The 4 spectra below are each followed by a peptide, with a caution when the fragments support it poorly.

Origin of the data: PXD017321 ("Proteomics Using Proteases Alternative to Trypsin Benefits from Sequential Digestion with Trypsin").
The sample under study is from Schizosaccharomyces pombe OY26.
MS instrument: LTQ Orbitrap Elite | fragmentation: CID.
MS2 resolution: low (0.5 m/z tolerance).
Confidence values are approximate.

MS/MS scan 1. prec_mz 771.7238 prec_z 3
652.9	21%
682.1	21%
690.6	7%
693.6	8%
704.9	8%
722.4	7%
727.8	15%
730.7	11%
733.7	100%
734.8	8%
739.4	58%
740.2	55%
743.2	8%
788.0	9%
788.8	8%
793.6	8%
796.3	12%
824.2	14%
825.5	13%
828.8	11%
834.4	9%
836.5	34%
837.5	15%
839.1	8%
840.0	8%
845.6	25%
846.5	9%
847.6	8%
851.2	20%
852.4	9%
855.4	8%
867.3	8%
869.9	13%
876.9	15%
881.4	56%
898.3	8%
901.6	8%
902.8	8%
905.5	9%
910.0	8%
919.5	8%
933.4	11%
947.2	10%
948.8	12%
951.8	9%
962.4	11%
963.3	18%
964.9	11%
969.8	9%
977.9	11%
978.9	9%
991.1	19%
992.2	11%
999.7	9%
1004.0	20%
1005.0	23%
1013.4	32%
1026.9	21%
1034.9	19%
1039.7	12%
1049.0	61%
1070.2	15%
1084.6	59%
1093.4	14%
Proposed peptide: DNEWGYSRRVVDLVAYTAAK
Probability: 99%
Next best: none in contention
Bonds covered: 8 of 19; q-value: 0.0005
Identified fragments: {"b11++": 682.1, "y13-H2O++": 722.4, "y19+++": 733.7, "b12++": 739.4, "y8": 836.5, "y8 13C": 837.5, "b14++": 845.6, "b15++": 881.4, "b16++": 962.4, "b17++": 1013.4, "b18++": 1049.0}

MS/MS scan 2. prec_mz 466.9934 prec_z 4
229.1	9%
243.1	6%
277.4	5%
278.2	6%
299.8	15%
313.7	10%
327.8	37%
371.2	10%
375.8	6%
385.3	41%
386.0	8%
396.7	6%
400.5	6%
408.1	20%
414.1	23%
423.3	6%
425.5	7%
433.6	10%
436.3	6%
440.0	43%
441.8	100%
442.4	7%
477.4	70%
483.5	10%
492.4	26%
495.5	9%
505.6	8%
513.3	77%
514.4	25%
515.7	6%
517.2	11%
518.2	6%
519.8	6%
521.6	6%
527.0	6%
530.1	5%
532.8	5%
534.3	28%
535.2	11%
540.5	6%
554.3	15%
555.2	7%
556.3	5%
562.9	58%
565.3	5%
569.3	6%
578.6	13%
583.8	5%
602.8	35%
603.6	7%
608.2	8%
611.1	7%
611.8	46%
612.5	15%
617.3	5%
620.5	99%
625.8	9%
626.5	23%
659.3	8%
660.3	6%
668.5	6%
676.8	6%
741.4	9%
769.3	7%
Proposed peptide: DGKLVIDGNAIDVHNER
Probability: 99%
Next best: none in contention
Bonds covered: 8 of 16; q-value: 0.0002
Identified fragments: {"b6++": 313.7, "y5++": 327.8, "b7++": 371.2, "y6++": 385.3, "b4 or y11+++": 414.1, "y7++": 441.8, "y8++": 477.4, "b10-H2O++ or b14+++": 483.5, "b10++": 492.4, "b5": 513.3, "b5 13C": 514.4, "y9++": 534.3, "y10++": 562.9, "y11++": 620.5, "b6": 626.5, "y12++": 676.8, "b7": 741.4, "y6": 769.3}

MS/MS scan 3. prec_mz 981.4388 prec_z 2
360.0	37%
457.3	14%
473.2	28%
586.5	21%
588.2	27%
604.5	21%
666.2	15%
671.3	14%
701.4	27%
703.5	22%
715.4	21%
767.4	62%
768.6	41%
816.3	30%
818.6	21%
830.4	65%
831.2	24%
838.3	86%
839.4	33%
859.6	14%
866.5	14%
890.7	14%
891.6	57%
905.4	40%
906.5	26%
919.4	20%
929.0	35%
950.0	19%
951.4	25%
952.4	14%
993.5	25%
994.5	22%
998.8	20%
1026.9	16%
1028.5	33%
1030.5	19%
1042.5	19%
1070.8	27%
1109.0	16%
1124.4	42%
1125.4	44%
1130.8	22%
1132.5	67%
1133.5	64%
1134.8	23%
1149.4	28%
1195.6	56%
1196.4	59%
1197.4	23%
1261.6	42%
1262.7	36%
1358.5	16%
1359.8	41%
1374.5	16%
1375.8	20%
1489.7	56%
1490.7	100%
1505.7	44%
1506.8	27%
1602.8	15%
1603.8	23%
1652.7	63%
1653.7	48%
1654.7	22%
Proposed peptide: DPFIDLEYMAYM[Oxidation]FKY
Probability: 99%
Next best: none in contention
Bonds covered: 11 of 14; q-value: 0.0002
Identified fragments: {"b3": 360.0, "y3": 457.3, "b4": 473.2, "b5": 588.2, "y4": 604.5, "b6": 701.4, "y5": 767.4, "b7": 830.4, "b7 13C": 831.2, "y6": 838.3, "y6 13C": 839.4, "y13-H2O++": 866.5, "b8": 993.5, "b9": 1124.4, "y8": 1132.5, "b10": 1195.6, "y9": 1261.6, "y9 13C": 1262.7, "b11": 1358.5, "y10": 1374.5, "y11": 1489.7, "b12": 1505.7, "b12 13C": 1506.8, "y12": 1602.8, "b13": 1652.7, "b13 13C": 1653.7}

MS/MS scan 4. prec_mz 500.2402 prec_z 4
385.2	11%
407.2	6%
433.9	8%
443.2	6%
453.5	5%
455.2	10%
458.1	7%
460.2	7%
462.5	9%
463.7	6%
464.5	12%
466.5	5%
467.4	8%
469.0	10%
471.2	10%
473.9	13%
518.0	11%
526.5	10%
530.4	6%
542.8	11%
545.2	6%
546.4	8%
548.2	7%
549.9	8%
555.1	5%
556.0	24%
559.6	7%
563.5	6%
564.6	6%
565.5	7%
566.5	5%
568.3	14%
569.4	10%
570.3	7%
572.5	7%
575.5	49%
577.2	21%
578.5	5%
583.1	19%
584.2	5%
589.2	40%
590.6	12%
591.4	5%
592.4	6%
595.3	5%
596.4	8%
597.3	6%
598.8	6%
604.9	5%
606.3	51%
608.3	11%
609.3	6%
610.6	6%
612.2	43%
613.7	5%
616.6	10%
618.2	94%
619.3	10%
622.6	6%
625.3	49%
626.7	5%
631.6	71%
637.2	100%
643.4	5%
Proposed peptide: DVHNERDPADIKWSTSGA
Probability: 80%
Next best: something else [20%]
Identified fragments: {"b9++": 518.0, "b10++": 575.5, "b5-H2O": 577.2, "b15+++": 589.2, "b5": 595.3, "y6": 608.3, "b16+++": 618.2, "b11++": 631.6, "b17+++": 637.2}